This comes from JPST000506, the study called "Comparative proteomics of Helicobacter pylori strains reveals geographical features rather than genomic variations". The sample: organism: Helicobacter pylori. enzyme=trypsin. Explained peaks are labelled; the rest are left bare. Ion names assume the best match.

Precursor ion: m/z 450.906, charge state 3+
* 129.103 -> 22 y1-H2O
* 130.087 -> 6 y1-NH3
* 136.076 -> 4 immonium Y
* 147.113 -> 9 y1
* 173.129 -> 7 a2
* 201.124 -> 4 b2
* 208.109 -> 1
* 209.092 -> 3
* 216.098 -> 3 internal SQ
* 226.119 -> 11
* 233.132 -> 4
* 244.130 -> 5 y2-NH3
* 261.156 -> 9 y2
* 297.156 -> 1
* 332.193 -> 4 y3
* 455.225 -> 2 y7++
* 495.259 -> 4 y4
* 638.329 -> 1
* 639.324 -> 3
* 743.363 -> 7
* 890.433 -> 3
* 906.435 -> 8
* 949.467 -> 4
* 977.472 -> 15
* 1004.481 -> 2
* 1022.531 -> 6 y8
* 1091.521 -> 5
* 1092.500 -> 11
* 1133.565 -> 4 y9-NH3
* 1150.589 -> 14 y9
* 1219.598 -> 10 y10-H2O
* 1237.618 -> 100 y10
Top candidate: ISQLREEYANK
Probability: 90%
Runners-up: LSQLREEYANK - 5%
The I/L forms fit the peaks equally well.
Monoisotopic mass: 1349.6939 Da | Cleavages seen: 8 of 10 | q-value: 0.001 | Precursor neutral mass: 1349.696 Da | Order taken from the database: R5-E7